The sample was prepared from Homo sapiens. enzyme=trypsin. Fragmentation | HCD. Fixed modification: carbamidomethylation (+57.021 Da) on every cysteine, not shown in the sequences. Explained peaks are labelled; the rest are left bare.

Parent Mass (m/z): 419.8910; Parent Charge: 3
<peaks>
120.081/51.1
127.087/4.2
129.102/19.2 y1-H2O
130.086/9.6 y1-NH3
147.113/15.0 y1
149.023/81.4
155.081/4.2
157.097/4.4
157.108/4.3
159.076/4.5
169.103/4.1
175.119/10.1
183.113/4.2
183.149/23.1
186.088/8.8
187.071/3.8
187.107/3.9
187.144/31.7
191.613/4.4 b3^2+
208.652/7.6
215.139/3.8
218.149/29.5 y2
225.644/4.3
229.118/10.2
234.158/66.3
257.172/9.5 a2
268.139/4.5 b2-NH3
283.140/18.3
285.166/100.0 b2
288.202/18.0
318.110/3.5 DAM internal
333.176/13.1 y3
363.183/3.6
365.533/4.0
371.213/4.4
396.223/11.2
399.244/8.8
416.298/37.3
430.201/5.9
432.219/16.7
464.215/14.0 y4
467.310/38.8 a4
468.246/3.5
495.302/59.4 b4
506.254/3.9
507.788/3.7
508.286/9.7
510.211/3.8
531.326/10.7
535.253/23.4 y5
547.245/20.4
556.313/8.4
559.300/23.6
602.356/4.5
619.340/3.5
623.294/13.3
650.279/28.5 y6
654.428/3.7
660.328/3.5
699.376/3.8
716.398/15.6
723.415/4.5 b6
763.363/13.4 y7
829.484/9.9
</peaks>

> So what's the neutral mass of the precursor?
1256.651 Da, i.e. (m/z − 1.00728) × 3.

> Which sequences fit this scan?
RQPILDAMDAK
Confidence in the match: 99%

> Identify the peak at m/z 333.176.
m/z 333.176 is assigned as y3, that is, the last 3 residues (DAK), charge 1+.